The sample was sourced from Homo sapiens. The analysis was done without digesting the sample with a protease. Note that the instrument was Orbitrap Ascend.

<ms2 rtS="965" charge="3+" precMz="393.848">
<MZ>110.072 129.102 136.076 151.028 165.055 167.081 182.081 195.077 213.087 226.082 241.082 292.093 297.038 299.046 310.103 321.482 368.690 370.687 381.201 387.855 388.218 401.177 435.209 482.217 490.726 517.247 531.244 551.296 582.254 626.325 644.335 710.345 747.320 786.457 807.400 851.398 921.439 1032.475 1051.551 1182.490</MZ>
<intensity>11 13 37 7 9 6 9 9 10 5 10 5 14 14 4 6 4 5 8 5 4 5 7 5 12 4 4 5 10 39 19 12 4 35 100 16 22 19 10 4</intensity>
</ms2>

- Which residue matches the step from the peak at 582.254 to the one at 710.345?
  The observed gap, 128.091, agrees with the residue mass of lysine (K), 128.095.

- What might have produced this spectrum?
  EENPKREDY
Chance of being right: 0.98

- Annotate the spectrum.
  - 182.081: y1
- 582.254: y4
- 710.345: y5
- 807.400: y6
- 921.439: y7
- 1032.475: y8-H2O
- 241.082: b2-H2O
- 368.690: b6-H2O 2+
- 490.726: b8-H2O 2+
- 401.177: RED internal
- 626.325: PKRED internal
- 136.076: Y immonium

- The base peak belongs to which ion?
  At m/z 807.400: y6, corresponding to the last 6 residues (PKREDY), charge 1+.

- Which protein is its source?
  U4/U6 small nuclear ribonucleoprotein Prp3 (PRPF3, O43395), residues 403 to 411.

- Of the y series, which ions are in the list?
  y1, y4, y5, y6 and y7.

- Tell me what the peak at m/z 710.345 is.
  Peak at m/z 710.345, assigned y5: the last 5 residues (KREDY), charge 1+.